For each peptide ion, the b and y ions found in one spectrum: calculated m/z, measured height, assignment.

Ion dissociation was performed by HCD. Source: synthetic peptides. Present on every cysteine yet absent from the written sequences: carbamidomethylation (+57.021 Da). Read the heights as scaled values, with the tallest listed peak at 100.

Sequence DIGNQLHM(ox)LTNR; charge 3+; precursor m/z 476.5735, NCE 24
{229.12, 8} = b2; {390.21, 1} = y3; {394.20, 3} = y6²⁺; {450.74, 3} = y7²⁺; {503.29, 2} = y4; {514.77, 2} = y8²⁺; {571.79, 4} = y9²⁺; {600.30, 100} = y10²⁺; {650.33, 3} = y5; {787.39, 4} = y6
{900.47, 1} = y7

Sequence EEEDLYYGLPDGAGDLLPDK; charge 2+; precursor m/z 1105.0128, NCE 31
{147.11, 9} = y1; {259.09, 18} = b2; {262.14, 11} = y2; {359.19, 93} = y3; {388.14, 8} = b3; {472.28, 20} = y4; {503.16, 16} = b4; {549.28, 1} = y11²⁺; {585.36, 17} = y5; {616.25, 15} = b5
{700.39, 4} = y6; {757.41, 12} = y7; {779.31, 9} = b6; {797.39, 1} = y15²⁺; {828.45, 2} = y8; {885.47, 28} = y9; {942.37, 3} = b7; {999.39, 7} = b8; {1000.49, 4} = y10; {1097.55, 100} = y11
{1112.48, 2} = b9; {1210.63, 9} = y12; {1267.65, 41} = y13; {1430.72, 30} = y14; {1593.78, 14} = y15; {1706.86, 2} = y16

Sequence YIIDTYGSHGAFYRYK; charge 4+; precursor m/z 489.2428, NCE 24
{147.11, 2} = y1; {277.15, 28} = b2; {390.24, 1} = b3; {450.22, 3} = y11³⁺; {452.74, 2} = y7²⁺; {483.90, 6} = y12³⁺; {521.27, 4} = y8²⁺; {522.24, 9} = y13³⁺; {554.26, 24} = b10²⁺; {559.94, 35} = y14³⁺
{564.78, 3} = y9²⁺; {593.29, 34} = y10²⁺; {597.63, 3} = y15³⁺; {606.31, 1} = b5; {629.34, 2} = y4; {674.83, 37} = y11²⁺; {725.35, 84} = y12²⁺; {776.41, 2} = y5; {782.86, 100} = y13²⁺; {839.40, 5} = y14²⁺
{904.47, 3} = y7

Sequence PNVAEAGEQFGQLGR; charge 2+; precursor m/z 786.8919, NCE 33
{175.12, 6} = y1; {212.10, 100} = b2; {232.14, 9} = y2; {311.17, 54} = b3; {345.22, 7} = y3; {382.21, 17} = b4; {473.28, 2} = y4; {511.25, 10} = b5; {530.30, 13} = y5; {582.29, 6} = b6
{677.37, 11} = y6; {768.35, 2} = b8; {805.43, 15} = y7; {896.41, 1} = b9; {934.47, 8} = y8; {991.50, 46} = y9; {1062.53, 46} = y10; {1191.58, 35} = y11; {1262.61, 47} = y12; {1361.68, 17} = y13
{1475.72, 5} = y14